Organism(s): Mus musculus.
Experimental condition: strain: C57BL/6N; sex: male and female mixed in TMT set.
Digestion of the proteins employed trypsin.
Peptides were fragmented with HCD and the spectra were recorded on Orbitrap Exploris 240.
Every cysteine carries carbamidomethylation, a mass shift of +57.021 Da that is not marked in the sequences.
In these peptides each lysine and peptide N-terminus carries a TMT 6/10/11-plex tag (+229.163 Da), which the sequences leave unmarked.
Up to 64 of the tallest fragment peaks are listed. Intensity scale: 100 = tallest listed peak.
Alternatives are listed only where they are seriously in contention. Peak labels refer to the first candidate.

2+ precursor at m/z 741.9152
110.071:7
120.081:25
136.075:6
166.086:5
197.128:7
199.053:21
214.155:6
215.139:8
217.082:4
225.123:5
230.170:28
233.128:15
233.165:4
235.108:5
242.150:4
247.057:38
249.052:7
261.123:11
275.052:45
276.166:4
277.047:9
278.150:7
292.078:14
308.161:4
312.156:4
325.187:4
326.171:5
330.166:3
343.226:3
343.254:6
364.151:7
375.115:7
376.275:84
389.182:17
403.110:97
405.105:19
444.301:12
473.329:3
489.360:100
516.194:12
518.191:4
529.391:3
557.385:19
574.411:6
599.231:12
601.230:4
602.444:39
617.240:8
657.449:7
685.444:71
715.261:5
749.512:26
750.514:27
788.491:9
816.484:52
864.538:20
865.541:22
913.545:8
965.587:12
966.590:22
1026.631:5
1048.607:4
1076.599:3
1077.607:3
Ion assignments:
166.086: y1
343.254: b1
444.301: b2
557.385: b3
685.444: b4
816.484: b5
913.545: b6
1076.599: b7
529.391: a3
657.449: a4
788.491: a5
1048.607: a7
120.081: immonium F
136.075: immonium Y
230.170: intact tag
1077.607: b7 M+1
Candidate peptides:
1) LTLQMPYQLF | confident, 99%
PTMs: only the fixed ones
Chemical formula: C68[13C]4H112N13[15N]O17S
Error: +0.2 ppm
Source protein: Cytosolic 10-formyltetrahydrofolate dehydrogenase (Aldh1l1, Q8R0Y6)
Residues: 416-425
Observed mass: 1481.816 Da
Cleavage: one end was not made by the enzyme
Order taken from the database: Q8-L9